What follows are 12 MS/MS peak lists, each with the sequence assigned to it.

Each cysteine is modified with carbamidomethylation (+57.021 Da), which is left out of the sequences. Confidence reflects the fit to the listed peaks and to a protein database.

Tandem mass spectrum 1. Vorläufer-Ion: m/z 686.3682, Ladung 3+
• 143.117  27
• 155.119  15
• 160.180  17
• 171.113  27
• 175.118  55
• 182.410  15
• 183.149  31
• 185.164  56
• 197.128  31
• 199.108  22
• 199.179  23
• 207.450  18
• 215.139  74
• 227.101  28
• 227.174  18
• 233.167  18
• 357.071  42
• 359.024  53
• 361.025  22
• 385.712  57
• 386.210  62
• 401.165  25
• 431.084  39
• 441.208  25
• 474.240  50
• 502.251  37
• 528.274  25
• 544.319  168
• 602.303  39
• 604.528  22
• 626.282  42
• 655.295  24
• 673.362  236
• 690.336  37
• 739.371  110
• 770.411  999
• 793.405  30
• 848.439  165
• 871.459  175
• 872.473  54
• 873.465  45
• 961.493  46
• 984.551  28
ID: VADDLLFEGLLTPEGAQIR
Chance of being right: 90%
Fragment annotation:
  175.118 y1
  544.319 y5
  673.362 y6
  770.411 y7
  385.712 y7 2+
  871.459 y8
  984.551 y9
  171.113 b2
  401.165 b4
  143.117 a2
  197.128 internal LT-H2O
  199.108 internal TP
  199.179 internal LL-CO
  215.139 internal LT
  227.101 internal PE
  227.174 internal LL

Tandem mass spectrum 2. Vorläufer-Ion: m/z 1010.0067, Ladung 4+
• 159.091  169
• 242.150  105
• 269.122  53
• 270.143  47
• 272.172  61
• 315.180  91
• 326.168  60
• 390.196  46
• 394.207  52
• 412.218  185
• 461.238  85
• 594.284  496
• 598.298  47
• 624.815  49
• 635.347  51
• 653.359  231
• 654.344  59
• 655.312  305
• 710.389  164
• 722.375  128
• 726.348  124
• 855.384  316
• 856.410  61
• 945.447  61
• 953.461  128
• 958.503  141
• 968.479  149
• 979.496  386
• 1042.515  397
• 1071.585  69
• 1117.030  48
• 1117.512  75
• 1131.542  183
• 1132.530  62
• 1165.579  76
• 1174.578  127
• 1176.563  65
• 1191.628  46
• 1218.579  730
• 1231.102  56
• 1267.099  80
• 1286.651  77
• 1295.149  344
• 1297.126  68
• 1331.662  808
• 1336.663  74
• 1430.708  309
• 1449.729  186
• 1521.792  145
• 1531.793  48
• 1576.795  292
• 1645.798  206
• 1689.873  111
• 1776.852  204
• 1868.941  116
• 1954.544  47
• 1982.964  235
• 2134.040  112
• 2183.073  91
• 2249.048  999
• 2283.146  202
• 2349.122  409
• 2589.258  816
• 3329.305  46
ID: LQPGSVAPGNGEEVISFATVTDSTSAYSSLLTFHLSTPR
Chance of being right: 90%
Fragment annotation:
  272.172 y2
  710.389 y6
  958.503 y8
  1071.585 y9
  1521.792 y13
  1982.964 y18
  1042.515 y19 2+
  2183.073 y20
  2589.258 y24
  1295.149 y24 2+
  242.150 b2
  653.359 b7
  635.347 b7-H2O
  1218.579 b13-H2O
  1430.708 b15-H2O
  269.122 internal PGN
  412.218 internal PGSVA

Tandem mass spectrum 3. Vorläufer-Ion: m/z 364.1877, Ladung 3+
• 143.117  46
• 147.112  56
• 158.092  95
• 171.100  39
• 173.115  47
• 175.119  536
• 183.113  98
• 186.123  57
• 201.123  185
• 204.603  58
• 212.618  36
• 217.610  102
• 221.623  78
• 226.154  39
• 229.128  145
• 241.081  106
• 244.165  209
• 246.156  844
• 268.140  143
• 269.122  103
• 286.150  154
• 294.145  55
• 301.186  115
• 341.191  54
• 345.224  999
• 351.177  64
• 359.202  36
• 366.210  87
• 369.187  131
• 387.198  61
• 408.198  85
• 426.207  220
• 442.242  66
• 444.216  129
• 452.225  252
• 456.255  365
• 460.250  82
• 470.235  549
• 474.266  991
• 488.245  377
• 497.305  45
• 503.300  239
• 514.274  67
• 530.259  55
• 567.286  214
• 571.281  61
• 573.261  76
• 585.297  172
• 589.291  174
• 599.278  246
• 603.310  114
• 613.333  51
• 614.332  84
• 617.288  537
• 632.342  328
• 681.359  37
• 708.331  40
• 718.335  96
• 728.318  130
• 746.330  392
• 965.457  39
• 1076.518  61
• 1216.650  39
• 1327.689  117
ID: ERTTEEVAR
Chance of being right: 99%
Fragment annotation:
  175.119 y1
  246.156 y2
  345.224 y3
  173.115 y3 2+
  474.266 y4
  603.310 y5
  286.150 b2
  387.198 b3
  488.245 b4
  617.288 b5
  746.330 b6
  158.092 y1-NH3
  229.128 y2-NH3
  456.255 y4-H2O
  585.297 y5-H2O
  268.140 b2-H2O
  269.122 b2-NH3
  369.187 b3-H2O
  470.235 b4-H2O
  599.278 b5-H2O
  728.318 b6-H2O
  359.202 a3
  460.250 a4
  589.291 a5
  718.335 a6

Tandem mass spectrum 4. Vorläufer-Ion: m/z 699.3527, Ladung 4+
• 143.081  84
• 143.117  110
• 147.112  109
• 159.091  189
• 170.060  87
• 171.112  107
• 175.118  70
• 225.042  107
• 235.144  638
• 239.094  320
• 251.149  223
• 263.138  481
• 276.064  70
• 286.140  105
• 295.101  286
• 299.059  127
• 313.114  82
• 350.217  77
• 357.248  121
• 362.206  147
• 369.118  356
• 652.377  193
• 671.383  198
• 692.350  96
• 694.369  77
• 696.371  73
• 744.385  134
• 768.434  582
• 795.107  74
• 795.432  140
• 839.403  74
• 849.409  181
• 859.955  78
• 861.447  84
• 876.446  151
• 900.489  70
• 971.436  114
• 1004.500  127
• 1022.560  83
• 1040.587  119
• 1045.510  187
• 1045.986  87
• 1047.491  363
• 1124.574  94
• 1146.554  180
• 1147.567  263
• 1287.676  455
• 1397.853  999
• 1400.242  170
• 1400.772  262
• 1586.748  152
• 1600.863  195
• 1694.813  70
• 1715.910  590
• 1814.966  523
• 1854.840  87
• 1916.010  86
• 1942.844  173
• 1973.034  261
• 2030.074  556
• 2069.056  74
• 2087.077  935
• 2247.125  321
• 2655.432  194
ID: YVVADCGGGTVDLTVHQLEQPHGTLK
Chance of being right: 99%
Fragment annotation:
  147.112 y1
  652.377 y6
  1022.560 y9
  1287.676 y11
  1600.863 y14
  1715.910 y15
  1814.966 y16
  1916.010 y17
  1973.034 y18
  2030.074 y19
  2087.077 y20
  696.371 y20 3+
  2247.125 y21
  263.138 b2
  362.206 b3
  2069.056 y20-H2O
  235.144 a2
  143.117 internal VA-CO
  171.112 internal VA
  276.064 internal DC
  286.140 internal VAD

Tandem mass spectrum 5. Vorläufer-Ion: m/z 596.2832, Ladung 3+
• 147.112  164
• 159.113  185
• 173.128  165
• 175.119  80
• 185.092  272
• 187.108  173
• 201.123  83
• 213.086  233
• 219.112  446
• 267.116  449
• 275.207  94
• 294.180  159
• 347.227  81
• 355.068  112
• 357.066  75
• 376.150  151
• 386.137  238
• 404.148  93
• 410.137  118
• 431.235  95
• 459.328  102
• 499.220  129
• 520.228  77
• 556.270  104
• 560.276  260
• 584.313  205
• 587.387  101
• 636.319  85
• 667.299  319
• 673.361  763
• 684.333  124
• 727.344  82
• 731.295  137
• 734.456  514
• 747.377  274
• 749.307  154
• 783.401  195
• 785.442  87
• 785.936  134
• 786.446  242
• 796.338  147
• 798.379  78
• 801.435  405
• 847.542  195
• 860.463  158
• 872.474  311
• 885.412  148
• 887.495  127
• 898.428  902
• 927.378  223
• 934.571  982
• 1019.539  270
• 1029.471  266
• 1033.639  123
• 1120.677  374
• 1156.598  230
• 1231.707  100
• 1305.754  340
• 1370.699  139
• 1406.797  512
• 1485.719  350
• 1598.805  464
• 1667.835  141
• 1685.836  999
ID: RALDQYLMEFNACR
Chance of being right: 90%
Fragment annotation:
  175.119 y1
  520.228 y4
  667.299 y5
  796.338 y6
  927.378 y7
  584.313 b5
  747.377 b6
  860.463 b7

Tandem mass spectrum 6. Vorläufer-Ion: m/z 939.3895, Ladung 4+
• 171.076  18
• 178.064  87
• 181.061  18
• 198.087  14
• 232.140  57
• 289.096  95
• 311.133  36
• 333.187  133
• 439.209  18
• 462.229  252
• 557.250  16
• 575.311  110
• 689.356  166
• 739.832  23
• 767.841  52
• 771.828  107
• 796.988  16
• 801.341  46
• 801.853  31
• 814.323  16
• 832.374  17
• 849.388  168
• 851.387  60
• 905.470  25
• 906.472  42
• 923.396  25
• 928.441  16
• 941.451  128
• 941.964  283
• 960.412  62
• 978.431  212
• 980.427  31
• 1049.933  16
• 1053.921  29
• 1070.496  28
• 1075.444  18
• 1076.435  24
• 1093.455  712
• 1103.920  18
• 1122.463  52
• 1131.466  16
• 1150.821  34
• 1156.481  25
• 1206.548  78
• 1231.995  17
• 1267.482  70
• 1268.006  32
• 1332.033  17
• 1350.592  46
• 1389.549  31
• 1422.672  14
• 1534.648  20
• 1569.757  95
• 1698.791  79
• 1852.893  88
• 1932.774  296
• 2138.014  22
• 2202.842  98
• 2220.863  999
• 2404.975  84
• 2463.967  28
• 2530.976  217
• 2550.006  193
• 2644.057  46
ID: CQPGFHSLTEAGCRPCSCDPSGSIDECNIETGR
Chance of being right: 90%
Fragment annotation:
  232.140 y2
  333.187 y3
  462.229 y4
  575.311 y5
  689.356 y6
  849.388 y7
  978.431 y8
  1093.455 y9
  1206.548 y10
  1350.592 y12
  767.841 y14 2+
  289.096 b2
  814.323 b7
  801.341 b14 2+
  2220.863 b19
  960.412 y8-H2O
  1075.444 y9-H2O
  1076.435 y9-NH3
  2202.842 b19-H2O
  2530.976 b23-H2O
  2644.057 b24-H2O
  439.209 internal PGFH

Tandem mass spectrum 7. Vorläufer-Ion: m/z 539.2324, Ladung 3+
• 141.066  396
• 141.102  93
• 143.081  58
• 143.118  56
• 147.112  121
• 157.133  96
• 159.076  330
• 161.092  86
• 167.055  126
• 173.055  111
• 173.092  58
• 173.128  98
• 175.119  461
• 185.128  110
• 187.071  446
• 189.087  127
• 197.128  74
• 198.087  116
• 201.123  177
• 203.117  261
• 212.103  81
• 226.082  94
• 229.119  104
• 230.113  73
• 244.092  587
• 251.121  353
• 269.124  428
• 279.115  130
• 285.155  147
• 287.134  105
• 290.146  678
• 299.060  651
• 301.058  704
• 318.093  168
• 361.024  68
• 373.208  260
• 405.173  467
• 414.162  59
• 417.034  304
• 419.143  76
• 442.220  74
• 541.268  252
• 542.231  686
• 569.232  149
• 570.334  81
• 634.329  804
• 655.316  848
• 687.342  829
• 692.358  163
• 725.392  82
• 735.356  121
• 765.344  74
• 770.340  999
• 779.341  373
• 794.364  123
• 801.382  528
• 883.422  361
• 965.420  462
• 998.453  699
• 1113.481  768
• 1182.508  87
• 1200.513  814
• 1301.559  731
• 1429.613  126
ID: ADGATSDDLDLHDDR
Chance of being right: 99%
Fragment annotation:
  175.119 y1
  290.146 y2
  405.173 y3
  542.231 y4
  655.316 y5
  770.340 y6
  883.422 y7
  442.220 y7 2+
  998.453 y8
  1113.481 y9
  1200.513 y10
  1301.559 y11
  1429.613 y13
  187.071 b2
  244.092 b3
  1182.508 y10-H2O
  226.082 b3-H2O
  159.076 a2
  161.092 internal TS-CO
  173.055 internal DG
  173.092 internal AT
  189.087 internal TS
  201.123 internal DL-CO
  212.103 internal GAT-H2O
  229.119 internal DL
  230.113 internal GAT
  318.093 internal SDD
  419.143 internal TSDD

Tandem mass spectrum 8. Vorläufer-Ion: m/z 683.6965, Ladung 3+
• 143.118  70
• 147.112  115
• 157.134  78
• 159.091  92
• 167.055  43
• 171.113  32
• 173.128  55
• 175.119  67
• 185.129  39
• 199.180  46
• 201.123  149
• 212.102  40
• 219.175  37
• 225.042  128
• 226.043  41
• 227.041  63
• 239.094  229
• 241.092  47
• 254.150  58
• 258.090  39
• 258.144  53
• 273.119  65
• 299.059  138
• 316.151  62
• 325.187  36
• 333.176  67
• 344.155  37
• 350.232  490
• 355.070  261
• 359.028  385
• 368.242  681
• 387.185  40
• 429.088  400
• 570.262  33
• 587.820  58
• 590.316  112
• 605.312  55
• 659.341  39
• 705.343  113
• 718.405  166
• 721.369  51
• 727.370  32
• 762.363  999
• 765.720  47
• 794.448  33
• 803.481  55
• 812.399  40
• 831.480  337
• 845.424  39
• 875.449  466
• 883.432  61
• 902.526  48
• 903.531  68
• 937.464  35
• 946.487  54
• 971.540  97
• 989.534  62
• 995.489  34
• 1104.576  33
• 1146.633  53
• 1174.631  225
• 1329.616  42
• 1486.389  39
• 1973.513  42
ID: YRVWLLASNALGDSGLADK
Chance of being right: 99%
Fragment annotation:
  147.112 y1
  333.176 y3
  590.316 y6
  705.343 y7
  762.363 y8
  875.449 y9
  946.487 y10
  605.312 b4
  718.405 b5
  831.480 b6
  902.526 b7
  1174.631 b10
  587.820 b10 2+
  316.151 y3-NH3
  971.540 b8-H2O
  143.118 internal LG-CO
  157.134 internal LA-CO
  171.113 internal LG
  185.129 internal LA
  258.144 internal SGL
  273.119 internal ASN
  344.155 internal ASNA
  159.091 imm W

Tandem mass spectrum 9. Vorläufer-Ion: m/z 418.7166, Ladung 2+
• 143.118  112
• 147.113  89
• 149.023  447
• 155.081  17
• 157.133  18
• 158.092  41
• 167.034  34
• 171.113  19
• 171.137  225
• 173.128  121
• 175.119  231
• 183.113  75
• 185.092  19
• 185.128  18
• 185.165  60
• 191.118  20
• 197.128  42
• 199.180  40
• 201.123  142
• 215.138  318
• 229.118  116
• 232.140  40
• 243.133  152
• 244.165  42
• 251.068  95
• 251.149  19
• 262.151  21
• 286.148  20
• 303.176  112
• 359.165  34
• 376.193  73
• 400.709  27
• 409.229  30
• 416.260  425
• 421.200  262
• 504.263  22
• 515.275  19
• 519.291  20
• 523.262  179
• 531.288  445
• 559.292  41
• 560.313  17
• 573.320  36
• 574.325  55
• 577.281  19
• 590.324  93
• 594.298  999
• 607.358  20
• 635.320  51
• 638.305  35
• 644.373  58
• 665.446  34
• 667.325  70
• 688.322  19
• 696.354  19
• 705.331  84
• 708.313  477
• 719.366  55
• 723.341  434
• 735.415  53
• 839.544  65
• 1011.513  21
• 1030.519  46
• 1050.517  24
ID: LEAFNSR
Chance of being right: 98%
Fragment annotation:
  175.119 y1
  262.151 y2
  376.193 y3
  523.262 y4
  594.298 y5
  723.341 y6
  243.133 b2
  158.092 y1-NH3
  359.165 y3-NH3
  705.331 y6-H2O
  215.138 a2

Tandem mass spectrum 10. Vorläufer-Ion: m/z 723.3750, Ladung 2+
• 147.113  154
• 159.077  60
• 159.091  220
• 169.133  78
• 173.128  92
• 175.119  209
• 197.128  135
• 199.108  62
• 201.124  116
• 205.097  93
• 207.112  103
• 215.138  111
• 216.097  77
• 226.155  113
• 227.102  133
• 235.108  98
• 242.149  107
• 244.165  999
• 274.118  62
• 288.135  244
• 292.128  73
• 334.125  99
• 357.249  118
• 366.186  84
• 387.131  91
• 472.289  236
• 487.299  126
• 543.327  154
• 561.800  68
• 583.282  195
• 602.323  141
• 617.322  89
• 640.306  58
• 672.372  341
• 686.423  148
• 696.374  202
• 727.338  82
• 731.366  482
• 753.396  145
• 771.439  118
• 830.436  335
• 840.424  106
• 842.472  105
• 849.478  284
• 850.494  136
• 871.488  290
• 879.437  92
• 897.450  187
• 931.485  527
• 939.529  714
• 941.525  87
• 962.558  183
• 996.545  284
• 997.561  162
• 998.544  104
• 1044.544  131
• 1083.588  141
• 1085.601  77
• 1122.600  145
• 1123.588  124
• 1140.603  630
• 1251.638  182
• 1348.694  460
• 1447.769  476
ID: ASFGSGPAVEWIPK
Chance of being right: 99%
Fragment annotation:
  147.113 y1
  244.165 y2
  357.249 y3
  543.327 y4
  672.372 y5
  771.439 y6
  842.472 y7
  939.529 y8
  996.545 y9
  1083.588 y10
  1140.603 y11
  159.077 b2
  226.155 y2-H2O
  1122.600 y11-H2O
  561.800 y11-H2O 2+
  288.135 b3-H2O
  274.118 internal SFG-H2O
  292.128 internal SFG
  696.374 internal PAVEWI
  159.091 imm W

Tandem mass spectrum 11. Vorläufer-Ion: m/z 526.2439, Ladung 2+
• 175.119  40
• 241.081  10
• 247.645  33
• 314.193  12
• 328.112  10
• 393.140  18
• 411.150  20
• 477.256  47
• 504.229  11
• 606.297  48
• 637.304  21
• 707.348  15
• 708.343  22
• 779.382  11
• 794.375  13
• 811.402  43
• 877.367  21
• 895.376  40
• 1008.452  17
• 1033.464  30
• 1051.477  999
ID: (-17.03)-QESTEYRR
Chance of being right: 90%
Fragment annotation:
  175.119 y1
  811.402 y6
  241.081 b2
  328.112 b3
  877.367 b7
  314.193 y2-NH3
  477.256 y3-NH3
  606.297 y4-NH3
  707.348 y5-NH3
  794.375 y6-NH3
  411.150 b4-H2O
  1051.477 prec

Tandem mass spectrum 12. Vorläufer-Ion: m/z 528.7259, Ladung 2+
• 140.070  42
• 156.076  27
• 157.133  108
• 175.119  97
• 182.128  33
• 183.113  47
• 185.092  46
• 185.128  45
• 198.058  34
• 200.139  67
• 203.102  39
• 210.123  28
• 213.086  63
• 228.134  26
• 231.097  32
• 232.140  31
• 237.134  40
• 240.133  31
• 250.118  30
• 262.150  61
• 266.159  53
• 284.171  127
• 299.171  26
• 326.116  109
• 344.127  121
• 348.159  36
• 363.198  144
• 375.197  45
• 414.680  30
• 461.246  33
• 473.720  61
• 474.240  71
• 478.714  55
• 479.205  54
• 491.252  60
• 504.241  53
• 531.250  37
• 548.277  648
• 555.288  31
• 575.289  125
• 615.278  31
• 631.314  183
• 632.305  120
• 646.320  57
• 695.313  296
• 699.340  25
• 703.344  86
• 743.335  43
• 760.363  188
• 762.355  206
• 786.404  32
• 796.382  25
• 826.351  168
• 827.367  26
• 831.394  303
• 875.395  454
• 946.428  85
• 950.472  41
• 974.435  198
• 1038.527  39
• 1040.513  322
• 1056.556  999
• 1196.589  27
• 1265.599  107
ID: ETMM(+15.99)GQTSR
Chance of being right: 99%
Fragment annotation:
  175.119 y1
  262.150 y2
  363.198 y3
  491.252 y4
  548.277 y5
  695.313 y6
  348.159 y6 2+
  826.351 y7
  231.097 b2
  531.250 y5-NH3
  631.314 y6-CH4SO
  762.355 y7-CH4SO
  213.086 b2-H2O
  344.127 b3-H2O
  203.102 a2

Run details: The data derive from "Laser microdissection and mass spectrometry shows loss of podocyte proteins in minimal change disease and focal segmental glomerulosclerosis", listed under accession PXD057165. Sample origin: Homo sapiens. The protease here was trypsin. Spectra from Q Exactive.